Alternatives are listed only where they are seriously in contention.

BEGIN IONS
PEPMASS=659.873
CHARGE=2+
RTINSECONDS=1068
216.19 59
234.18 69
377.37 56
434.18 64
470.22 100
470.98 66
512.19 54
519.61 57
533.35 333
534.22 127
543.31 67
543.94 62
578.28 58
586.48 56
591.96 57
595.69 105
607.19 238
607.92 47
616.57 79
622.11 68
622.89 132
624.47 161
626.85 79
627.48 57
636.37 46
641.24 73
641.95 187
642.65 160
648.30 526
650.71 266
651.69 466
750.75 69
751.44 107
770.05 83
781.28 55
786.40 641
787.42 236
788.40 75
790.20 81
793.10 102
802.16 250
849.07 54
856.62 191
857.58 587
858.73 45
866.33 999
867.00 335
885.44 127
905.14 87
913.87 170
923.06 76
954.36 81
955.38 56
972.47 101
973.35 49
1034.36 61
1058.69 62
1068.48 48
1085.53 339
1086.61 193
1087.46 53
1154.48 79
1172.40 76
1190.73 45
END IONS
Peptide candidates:
#1 RKGLSEDVSISK 99%
Formula: C55H99N17O20; Calculated mass: 1317.7252 Da; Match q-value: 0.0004; Protein's organism: Homo sapiens; Neutral mass: 1317.731 Da; Order taken from the database: R1-E6, S11-K12
Fragment annotation: 216.19 [y2-H2O], 234.18 [y2], 434.18 [y4], 533.35 [y5], 534.22 [y5 isotope], 648.30 [y6], 650.71 [p-H2O++], 651.69 [p-NH3++], 786.40 [b7], 787.42 [b7 isotope], 885.44 [b8], 972.47 [b9], 973.35 [b9 isotope], 1068.48 [b10-NH3], 1085.53 [b10], 1086.61 [b10 isotope], 1154.48 [b11-H2O]

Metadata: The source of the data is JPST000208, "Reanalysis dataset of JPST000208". Source species: Homo sapiens. Sample details: material: cultured cells; health: colorectal cancer; mixed cell lines: SW480 (non-metastatic) and SW620 (metastatic). The proteins had been digested by trypsin. Data were collected on LTQ Orbitrap Velos. Fragment m/z values are accurate only to about 0.5.